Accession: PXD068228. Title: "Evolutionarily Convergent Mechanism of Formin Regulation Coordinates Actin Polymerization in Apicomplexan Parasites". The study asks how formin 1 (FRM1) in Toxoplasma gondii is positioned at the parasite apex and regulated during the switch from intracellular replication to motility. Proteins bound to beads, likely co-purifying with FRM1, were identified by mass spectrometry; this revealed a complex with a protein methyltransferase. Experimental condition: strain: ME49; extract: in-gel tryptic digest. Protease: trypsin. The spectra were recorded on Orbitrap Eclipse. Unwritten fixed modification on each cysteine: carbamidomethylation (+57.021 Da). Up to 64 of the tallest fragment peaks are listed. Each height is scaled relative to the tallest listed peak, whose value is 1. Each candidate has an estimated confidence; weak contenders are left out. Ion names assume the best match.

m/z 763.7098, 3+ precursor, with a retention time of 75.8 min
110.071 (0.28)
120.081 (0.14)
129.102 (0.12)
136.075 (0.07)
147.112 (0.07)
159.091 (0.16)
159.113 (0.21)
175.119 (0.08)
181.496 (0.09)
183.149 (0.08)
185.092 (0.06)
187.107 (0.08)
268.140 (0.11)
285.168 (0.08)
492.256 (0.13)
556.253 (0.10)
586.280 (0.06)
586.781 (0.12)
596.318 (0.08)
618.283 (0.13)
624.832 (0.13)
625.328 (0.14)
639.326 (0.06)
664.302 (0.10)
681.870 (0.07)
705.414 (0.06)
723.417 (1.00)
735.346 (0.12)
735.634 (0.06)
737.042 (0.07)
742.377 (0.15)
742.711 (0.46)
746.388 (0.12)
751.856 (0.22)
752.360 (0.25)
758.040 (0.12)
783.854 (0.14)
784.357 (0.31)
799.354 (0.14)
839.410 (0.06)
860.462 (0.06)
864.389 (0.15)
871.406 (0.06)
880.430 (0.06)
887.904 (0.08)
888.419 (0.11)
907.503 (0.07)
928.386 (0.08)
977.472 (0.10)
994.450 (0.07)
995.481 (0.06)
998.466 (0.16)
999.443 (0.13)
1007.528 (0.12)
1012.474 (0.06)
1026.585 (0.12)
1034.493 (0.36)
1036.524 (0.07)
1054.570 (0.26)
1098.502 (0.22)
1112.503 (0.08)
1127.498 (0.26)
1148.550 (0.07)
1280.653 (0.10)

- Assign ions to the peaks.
  imm H = 110.071 | imm F = 120.081 | y1 = 175.119 | b2-NH3 = 268.140 | b2 = 285.168 | y4-CH4SO = 492.256 | y4 = 556.253 | y11-CH4SO^2+ = 586.280 | b10^2+ = 596.318 | y11^2+ = 618.283 | b11^2+ = 624.832 | b11^2+ M+1 = 625.328 | int. PSFHGL = 639.326 | b6-H2O = 705.414 | b6 = 723.417 | y7-CH4SO = 735.346 | p-CH4SO^3+ = 742.377 | y14-CH4SO^2+ = 751.856 | y14-CH4SO^2+ M+1 = 752.360 | p-NH3^3+ = 758.040 | y14^2+ = 783.854 | y7 = 799.354 | y8-CH4SO = 864.389 | b8 = 907.503 | y8 = 928.386 | y9-CH4SO = 977.472 | y10-CH4SO = 1034.493 | b9 = 1054.570 | y10 = 1098.502

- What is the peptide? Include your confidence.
  QRPLLDPSFHGLEAGDSFM[Oxidation]R [near certain, 99%]